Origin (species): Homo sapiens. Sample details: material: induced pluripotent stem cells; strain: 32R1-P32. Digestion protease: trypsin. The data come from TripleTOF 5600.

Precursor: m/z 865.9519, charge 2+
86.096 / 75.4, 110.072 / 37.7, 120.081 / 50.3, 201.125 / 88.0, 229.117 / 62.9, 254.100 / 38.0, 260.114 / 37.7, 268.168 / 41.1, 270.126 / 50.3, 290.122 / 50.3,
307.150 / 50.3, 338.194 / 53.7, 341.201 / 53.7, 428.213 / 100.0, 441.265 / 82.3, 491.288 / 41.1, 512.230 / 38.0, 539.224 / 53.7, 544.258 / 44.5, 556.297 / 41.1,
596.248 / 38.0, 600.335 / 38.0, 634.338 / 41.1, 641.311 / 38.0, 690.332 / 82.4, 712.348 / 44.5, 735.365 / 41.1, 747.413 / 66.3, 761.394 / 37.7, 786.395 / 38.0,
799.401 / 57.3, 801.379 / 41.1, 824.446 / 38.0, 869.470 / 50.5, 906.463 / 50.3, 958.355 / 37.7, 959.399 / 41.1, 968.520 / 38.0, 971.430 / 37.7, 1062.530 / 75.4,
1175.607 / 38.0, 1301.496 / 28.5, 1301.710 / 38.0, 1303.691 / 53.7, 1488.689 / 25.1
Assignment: DIQAQIDSIVELVC[Carbamidomethyl]K - very likely
Monoisotopic mass: 1729.8920 Da | Error: -1.6 ppm | Explained intensity: 23% | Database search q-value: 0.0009 | Protein: F-box only protein 21 (FBXO21, O94952) | Precursor neutral mass: 1729.889 Da
Assigned peaks: 86.096 L/I immonium, 201.125 a2, 229.117 b2, 290.122 y2-NH3, 428.213 b4, 747.413 y6, 1303.691 y11